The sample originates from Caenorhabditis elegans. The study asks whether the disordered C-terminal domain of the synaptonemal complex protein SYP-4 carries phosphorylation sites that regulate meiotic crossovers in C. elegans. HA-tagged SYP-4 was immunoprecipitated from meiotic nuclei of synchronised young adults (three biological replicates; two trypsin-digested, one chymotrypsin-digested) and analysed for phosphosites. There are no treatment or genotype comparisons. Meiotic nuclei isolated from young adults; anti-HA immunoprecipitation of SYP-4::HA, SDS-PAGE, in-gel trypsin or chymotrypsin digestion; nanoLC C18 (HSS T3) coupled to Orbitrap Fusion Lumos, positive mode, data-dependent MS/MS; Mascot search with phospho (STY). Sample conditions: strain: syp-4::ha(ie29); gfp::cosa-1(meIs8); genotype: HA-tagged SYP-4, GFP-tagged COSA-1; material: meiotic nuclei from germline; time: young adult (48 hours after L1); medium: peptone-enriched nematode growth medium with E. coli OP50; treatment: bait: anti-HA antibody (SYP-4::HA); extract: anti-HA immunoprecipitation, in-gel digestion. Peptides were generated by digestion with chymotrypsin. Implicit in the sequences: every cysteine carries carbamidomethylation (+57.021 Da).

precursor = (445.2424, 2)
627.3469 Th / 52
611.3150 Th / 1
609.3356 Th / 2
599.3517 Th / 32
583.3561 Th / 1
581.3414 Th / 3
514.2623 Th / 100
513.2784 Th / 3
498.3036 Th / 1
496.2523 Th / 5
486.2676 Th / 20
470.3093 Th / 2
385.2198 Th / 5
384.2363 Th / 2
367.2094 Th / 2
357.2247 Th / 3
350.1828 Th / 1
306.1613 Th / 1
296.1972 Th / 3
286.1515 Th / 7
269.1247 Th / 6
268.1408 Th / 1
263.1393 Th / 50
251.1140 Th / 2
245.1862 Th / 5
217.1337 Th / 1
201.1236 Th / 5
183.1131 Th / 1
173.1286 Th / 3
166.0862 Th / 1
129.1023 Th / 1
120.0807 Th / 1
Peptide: ERVELPF (confident, 99%)
PTMs: none; Calculated mass: 888.4705 Da; Explained intensity: 89%; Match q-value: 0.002; Protein: Vitellogenin-6 (vit-6, P18948); Protein positions: 1301-1307; Measured neutral mass: 888.470 Da; Residues whose order the peaks leave open: E1-R2
Peak assignments:
627.3469 Th / 52 (b5)
611.3150 Th / 1 (?)
609.3356 Th / 2 (b5-H2O)
599.3517 Th / 32 (a5)
583.3561 Th / 1 (?)
581.3414 Th / 3 (?)
514.2623 Th / 100 (b4)
513.2784 Th / 3 (?)
498.3036 Th / 1 (internal RVEL)
496.2523 Th / 5 (b4-H2O)
486.2676 Th / 20 (a4)
470.3093 Th / 2 (?)
385.2198 Th / 5 (b3)
384.2363 Th / 2 (?)
367.2094 Th / 2 (b3-H2O)
357.2247 Th / 3 (a3)
350.1828 Th / 1 (?)
306.1613 Th / 1 (?)
296.1972 Th / 3 (?)
286.1515 Th / 7 (b2)
269.1247 Th / 6 (b2-NH3)
268.1408 Th / 1 (b2-H2O)
263.1393 Th / 50 (y2)
251.1140 Th / 2 (?)
245.1862 Th / 5 (?)
217.1337 Th / 1 (?)
201.1236 Th / 5 (?)
183.1131 Th / 1 (?)
173.1286 Th / 3 (?)
166.0862 Th / 1 (y1)
129.1023 Th / 1 (?)
120.0807 Th / 1 (F immonium)